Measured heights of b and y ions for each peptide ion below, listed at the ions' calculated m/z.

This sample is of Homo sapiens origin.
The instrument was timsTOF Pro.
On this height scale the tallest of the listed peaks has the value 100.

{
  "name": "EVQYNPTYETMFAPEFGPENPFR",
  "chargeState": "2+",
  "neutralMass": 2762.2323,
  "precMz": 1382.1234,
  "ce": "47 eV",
  "Mz": [1574.683, 1503.646, 1260.601, 1189.564, 995.447, 963.468, 816.400, 759.378, 634.283, 520.240, 419.240, 357.177],
  "ab": [78, 53, 53, 42, 21, 58, 100, 62, 82, 78, 48, 65],
  "annotation": ["b13", "b12", "y11", "y10", "b8", "y8", "y7", "y6", "b5", "b4", "y3", "b3"]
}

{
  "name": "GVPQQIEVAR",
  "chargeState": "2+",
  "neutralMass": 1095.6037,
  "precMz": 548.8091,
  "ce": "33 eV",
  "Mz": [940.521, 843.468, 715.410, 587.351, 474.267, 345.224],
  "ab": [36, 49, 100, 59, 61, 63],
  "annotation": ["y8", "y7", "y6", "y5", "y4", "y3"]
}

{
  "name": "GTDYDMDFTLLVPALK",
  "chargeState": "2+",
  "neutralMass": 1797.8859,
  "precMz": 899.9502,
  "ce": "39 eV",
  "Mz": [1371.614, 1362.734, 1159.461, 1116.666, 1046.377, 1001.639, 945.329, 854.571, 798.261, 753.523, 683.234, 640.439, 552.194, 527.355, 437.167, 428.287],
  "ab": [44, 36, 38, 33, 56, 37, 47, 41, 43, 41, 25, 27, 54, 34, 35, 100],
  "annotation": ["b12", "y12", "b10", "y10", "b9", "y9", "b8", "y8", "b7", "y7", "b6", "y6", "b5", "y5", "b4", "y4"]
}

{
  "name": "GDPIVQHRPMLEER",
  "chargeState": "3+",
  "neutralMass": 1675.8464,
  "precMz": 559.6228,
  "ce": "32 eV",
  "Mz": [774.381, 752.906, 704.380, 677.329, 647.838, 598.304, 465.745],
  "ab": [24, 47, 32, 21, 71, 100, 38],
  "annotation": ["y6", "y12^2", "y11^2", "y5", "y10^2", "y9^2", "y7^2"]
}

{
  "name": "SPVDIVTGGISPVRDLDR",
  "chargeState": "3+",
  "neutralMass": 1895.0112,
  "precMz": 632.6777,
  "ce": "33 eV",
  "Mz": [1070.595, 904.997, 856.471, 806.936, 749.423, 692.881, 643.347, 592.823, 535.801, 518.257, 512.271, 435.743, 399.187],
  "ab": [6, 83, 57, 83, 54, 100, 34, 31, 68, 48, 37, 6, 43],
  "annotation": ["y9", "y17^2", "y16^2", "y15^2", "y14^2", "y13^2", "y12^2", "y11^2", "y9^2", "y4", "b5", "y7^2", "b4"]
}

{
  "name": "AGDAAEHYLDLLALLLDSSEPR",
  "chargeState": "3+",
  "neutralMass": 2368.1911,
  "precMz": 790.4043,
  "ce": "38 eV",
  "Mz": [1340.648, 1156.527, 1100.595, 1043.443, 1029.557, 916.473, 803.389, 690.305, 670.828, 578.767, 575.278, 488.246],
  "ab": [41, 63, 48, 34, 30, 18, 40, 54, 100, 59, 43, 35],
  "annotation": ["b13", "b11", "y10", "b10", "y9", "y8", "y7", "y6", "b13^2", "b11^2", "y5", "y4"]
}

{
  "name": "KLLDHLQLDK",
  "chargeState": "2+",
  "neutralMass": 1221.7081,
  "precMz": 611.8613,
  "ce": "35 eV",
  "Mz": [1094.620, 1076.610, 961.583, 868.452, 720.440, 375.224],
  "ab": [25, 19, 29, 46, 43, 100],
  "annotation": ["y9", "b9", "b8", "y7", "b6", "y3"]
}

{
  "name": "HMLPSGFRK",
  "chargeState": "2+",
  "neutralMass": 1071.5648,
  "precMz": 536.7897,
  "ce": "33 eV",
  "Mz": [935.513, 804.473, 691.389, 594.336, 507.304, 269.107],
  "ab": [22, 100, 64, 31, 24, 33],
  "annotation": ["y8", "y7", "y6", "y5", "y4", "b2"]
}

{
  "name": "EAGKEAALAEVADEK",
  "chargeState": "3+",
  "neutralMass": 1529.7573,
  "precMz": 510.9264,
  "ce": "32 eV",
  "Mz": [874.452, 761.368, 690.330, 657.320, 561.288, 462.219, 391.182, 276.155],
  "ab": [37, 65, 58, 62, 99, 63, 88, 100],
  "annotation": ["y8", "y7", "y6", "b7", "y5", "y4", "y3", "y2"]
}